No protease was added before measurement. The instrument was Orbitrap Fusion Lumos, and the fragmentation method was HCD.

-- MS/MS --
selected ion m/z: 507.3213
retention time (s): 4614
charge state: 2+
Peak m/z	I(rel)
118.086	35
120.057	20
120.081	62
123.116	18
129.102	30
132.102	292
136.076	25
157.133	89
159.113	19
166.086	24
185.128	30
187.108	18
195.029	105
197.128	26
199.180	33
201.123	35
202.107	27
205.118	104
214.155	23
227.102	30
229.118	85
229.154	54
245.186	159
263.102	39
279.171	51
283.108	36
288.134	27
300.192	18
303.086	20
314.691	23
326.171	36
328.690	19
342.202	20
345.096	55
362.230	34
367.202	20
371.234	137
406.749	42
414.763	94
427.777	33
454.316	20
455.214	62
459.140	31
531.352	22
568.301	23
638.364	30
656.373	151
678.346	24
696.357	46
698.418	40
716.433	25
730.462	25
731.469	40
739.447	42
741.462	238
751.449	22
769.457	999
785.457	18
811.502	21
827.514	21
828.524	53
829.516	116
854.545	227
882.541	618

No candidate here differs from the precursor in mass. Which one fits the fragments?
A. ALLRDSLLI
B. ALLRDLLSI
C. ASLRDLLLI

Best fit: A
How many b and y ions match? 10 for A, 6 for B and 6 for C.

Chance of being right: 0.99
Identified fragments: y1 = 132.102; a2 = 157.133; b2 = 185.128; internal SL = 201.123; y2 = 245.186; b6++ = 328.690; y7-NH3++ = 406.749; b4 = 454.316; b6-H2O = 638.364; b6 = 656.373; y6-H2O = 698.418; y6 = 716.433; a7 = 741.462; b7-H2O = 751.449; b7 = 769.457; y7-H2O = 811.502; y7 = 829.516; a8 = 854.545; b8 = 882.541